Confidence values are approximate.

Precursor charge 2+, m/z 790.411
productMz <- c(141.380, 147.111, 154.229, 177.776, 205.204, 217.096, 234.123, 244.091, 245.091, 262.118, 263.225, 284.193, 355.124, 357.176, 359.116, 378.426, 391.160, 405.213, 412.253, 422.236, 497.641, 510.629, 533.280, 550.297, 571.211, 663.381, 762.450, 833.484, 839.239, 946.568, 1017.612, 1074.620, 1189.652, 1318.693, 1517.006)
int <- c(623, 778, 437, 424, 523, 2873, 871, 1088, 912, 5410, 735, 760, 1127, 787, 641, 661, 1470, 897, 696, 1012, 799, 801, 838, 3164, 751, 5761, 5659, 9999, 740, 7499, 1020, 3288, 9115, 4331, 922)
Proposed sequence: FNEDGALAVLQQFK, probability 99%
Elemental formula: C72H110N18O22 | Intensity explained: 84% | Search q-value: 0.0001 | Taxon: Homo sapiens | Measured neutral mass: 1578.807 Da | Termini: one end was not made by the enzyme
Fragment matches: y1 at 147.111 | a2 at 234.123 | internal NE at 244.091 | b2-NH3 at 245.091 | b2 at 262.118 | internal LAV at 284.193 | internal DGAL at 357.176 | internal NED at 359.116 | b3 at 391.160 | y3-NH3 at 405.213 | internal AVLQ at 412.253 | y3 at 422.236 | y4 at 550.297 | y5 at 663.381 | y6 at 762.450 | y7 at 833.484 | y8 at 946.568 | y9 at 1017.612 | y10 at 1074.620 | y11 at 1189.652 | y12 at 1318.693

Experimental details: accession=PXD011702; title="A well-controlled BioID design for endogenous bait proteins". In terms of species, the sample is from Homo sapiens. Sample details: strain: HCT116; material: cells; treatment: doxorubicin and biotin; dose: doxorubicin 1 µM; biotin 50 µM; time: 24 h; medium: McCoy's 5A with dialyzed FBS; extract: streptavidin enrichment of biotinylated proteins. The peptides come from proteins digested with trypsin. The instrument was Q Exactive. Note that fragments of known charge are reported as if singly charged.